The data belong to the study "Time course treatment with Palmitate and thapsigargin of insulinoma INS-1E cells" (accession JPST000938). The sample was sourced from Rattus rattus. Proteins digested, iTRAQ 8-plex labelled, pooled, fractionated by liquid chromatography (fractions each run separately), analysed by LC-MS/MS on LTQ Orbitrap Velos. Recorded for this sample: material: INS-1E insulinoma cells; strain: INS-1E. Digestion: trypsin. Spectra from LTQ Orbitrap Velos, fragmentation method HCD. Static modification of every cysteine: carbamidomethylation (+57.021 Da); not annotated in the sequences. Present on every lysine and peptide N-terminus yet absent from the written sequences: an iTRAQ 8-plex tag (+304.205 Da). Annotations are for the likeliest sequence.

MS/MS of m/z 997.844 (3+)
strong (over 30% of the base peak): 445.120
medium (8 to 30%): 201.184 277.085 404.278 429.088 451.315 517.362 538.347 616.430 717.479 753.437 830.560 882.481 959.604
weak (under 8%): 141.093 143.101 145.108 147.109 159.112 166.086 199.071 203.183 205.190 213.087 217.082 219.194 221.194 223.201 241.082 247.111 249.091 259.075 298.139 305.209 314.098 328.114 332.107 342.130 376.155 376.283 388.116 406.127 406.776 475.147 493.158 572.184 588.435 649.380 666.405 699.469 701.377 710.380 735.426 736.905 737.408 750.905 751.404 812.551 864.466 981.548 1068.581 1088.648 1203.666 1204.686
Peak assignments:
616.430: b3
404.278: b1
882.481: y5
538.347: y2
753.437: y4
517.362: b2
277.085: M[+15.9949]E internal
451.315: y1
717.479: b4
830.560: b5
959.604: b6
699.469: b4-H2O
406.127: M[+15.9949]EE internal
1068.581: y7
812.551: b5-H2O
259.075: M[+15.9949]E-H2O internal
981.548: y6
1088.648: b7
864.466: y5-H2O
314.098: DDT-H2O internal
305.209: whole tag
666.405: y3
649.380: y3-NH3
249.091: M[+15.9949]E-CO internal
588.435: a3
199.071: DT-H2O internal
376.283: a1
247.111: VM[+15.9949] internal
388.116: M[+15.9949]EE-H2O internal
217.082: DT internal
1203.666: b8
1204.686: b8 M+1
376.155: VM[+15.9949]E internal
493.158: M[+15.9949]EES internal
735.426: y4-H2O
332.107: DDT internal
Candidates, best first: {"VLVTIEEDDTVM[+15.9949]EESVESQSK": "99%"}
Molecular formula: C112[13C]14H211N29[15N]2O49S
Share of listed intensity explained: 56%